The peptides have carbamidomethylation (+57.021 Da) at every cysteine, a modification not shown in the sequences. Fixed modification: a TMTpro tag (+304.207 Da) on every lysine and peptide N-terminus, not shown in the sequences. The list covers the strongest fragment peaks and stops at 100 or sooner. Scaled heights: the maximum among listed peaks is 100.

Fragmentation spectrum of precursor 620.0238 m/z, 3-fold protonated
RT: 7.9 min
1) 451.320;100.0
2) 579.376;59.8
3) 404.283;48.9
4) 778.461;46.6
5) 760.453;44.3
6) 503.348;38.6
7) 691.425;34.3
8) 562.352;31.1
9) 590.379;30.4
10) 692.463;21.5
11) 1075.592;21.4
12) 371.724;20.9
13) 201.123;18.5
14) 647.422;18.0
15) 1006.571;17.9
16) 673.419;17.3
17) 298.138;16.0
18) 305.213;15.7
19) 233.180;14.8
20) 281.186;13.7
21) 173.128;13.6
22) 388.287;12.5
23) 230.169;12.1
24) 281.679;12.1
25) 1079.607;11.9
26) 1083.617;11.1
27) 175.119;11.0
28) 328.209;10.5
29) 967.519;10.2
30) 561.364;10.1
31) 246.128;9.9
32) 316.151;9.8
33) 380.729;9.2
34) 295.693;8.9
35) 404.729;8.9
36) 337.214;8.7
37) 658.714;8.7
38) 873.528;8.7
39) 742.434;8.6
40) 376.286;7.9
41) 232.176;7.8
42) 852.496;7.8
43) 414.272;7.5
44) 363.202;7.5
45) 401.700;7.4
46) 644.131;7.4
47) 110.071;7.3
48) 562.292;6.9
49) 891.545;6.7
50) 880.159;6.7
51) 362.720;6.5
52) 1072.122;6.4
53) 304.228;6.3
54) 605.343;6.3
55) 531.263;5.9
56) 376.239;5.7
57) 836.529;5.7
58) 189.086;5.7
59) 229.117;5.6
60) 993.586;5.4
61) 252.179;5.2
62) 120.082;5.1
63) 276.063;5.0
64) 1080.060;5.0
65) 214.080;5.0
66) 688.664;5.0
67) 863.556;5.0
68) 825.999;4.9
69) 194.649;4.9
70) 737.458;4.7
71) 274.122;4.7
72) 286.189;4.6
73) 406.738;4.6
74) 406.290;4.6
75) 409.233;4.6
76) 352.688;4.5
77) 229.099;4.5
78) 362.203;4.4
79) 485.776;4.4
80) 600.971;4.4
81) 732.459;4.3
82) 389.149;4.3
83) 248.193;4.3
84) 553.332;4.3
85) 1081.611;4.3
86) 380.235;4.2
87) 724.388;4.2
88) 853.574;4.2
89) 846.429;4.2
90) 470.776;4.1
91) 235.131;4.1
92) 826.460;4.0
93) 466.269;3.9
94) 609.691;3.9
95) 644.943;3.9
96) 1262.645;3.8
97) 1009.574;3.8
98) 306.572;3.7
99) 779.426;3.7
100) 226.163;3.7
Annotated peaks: 451.32 y1 +K, 226.16 y1^2, 579.38 y2 +Q, 692.46 y3 +L, 852.50 y4 +C, 967.52 y5 +D, 404.28 b1 +V, 503.35 b2 +V, 590.38 b3 +S, 691.43 b4 +T, 778.46 b5 +S, 891.55 b6 +L, 1006.57 b7 +D, 561.36 y2-H2O, 562.35 y2-NH3, 281.68 y2-NH3^2, 673.42 b4-H2O, 760.45 b5-H2O, 873.53 b6-H2O, 376.29 a1, 863.56 a6, 173.13 SL-CO internal, 189.09 ST internal, 201.12 SL internal, 229.12 LD internal, 246.13 CL-CO internal, 274.12 CL internal, 276.06 DC internal, 298.14 SLD-H2O internal, 316.15 SLD internal, 389.15 LDC internal, 305.21 tag ion
Plausible peptides:
1) VVSTSLDCLQK (confidence 99%)
Modifications: only the fixed ones
Monoisotopic mass: 1857.0527 Da
Backbone bonds with an ion: 10 of 10
Protein match: Brefeldin A-inhibited guanine nucleotide-exchange protein 2 (ARFGEF2, Q9Y6D5)
Residues: 83-93
Measured neutral mass: 1857.050 Da
Residues whose order the peaks leave open: none

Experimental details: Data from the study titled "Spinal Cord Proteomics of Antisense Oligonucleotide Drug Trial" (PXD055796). Sample origin: Homo sapiens. Recorded for this sample: run type: fraction series; material: spinal cord tissue; extract: high-pH reversed-phase peptide fraction; fraction: 05. Proteins were cut into peptides with trypsin. For these measurements the instrument was Orbitrap Astral and fragmentation was done by HCD.